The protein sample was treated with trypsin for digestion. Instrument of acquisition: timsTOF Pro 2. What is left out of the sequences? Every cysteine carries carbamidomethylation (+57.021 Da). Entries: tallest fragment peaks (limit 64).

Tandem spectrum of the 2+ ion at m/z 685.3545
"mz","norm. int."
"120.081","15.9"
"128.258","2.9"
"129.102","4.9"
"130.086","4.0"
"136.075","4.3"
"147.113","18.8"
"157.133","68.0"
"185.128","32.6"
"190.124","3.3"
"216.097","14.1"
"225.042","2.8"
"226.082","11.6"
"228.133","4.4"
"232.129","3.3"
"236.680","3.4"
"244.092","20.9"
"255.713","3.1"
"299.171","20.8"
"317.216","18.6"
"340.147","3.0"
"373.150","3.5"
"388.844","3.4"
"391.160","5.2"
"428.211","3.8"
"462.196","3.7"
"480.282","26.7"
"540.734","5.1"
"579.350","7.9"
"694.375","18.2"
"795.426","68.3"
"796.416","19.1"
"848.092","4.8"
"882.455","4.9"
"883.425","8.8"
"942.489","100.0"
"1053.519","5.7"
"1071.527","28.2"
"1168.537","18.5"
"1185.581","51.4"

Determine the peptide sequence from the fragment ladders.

The precursor is at m/z 685.3545, its charge is 2+, and its neutral mass is 1368.694 Da.

Stepping through the y ions from the C-terminus, beginning from water plus a proton (19.018):
y1 147.113: +128.095 = K
y3 317.216: +170.103 = possibly A + V, or G + L/I
y4 480.282: +163.066 = Y
y5 579.350: +99.068 = V
y6 694.375: +115.025 = D
y7 795.426: +101.051 = T
y8 942.489: +147.063 = F
y9 1071.527: +129.038 = E
y10 1185.581: +114.054 = N
From the last y ion to the whole peptide (MH+): 184.12 = possibly A + L/I

Beginning at a proton (1.007), read the b ions from the N-terminus:
b2 185.128: +184.121 = possibly A + L/I
b3 299.171: +114.043 = N
b4 428.211: +129.040 = E

That gives <gap 184.121>NEFTDVY<gap 170.103>K; these steps do not settle the rest.

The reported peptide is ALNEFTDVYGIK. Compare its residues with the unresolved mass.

- AL: calculated 184.121, observed 184.121
- GI: calculated 170.106, observed 170.103
Calculated mass 1368.693 Da; observed 1368.694 Da.

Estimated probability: 0.99
Matched peaks: 147.113 [y1 +K] | 317.216 [y3 +GI] | 480.282 [y4 +Y] | 579.350 [y5 +V] | 694.375 [y6 +D] | 795.426 [y7 +T] | 942.489 [y8 +F] | 1071.527 [y9 +E] | 1185.581 [y10 +N] | 185.128 [b2 +AL] | 299.171 [b3 +N] | 428.211 [b4 +E] | 129.102 [y1-H2O] | 130.086 [y1-NH3] | 1053.519 [y9-H2O] | 1168.537 [y10-NH3] | 157.133 [a2] | 216.097 [int NE-CO] | 226.082 [int NE-H2O] | 228.133 [int LN] | 244.092 [int NE] | 373.150 [int NEF-H2O] | 391.160 [int NEF] | 120.081 [immonium F] | 136.075 [immonium Y]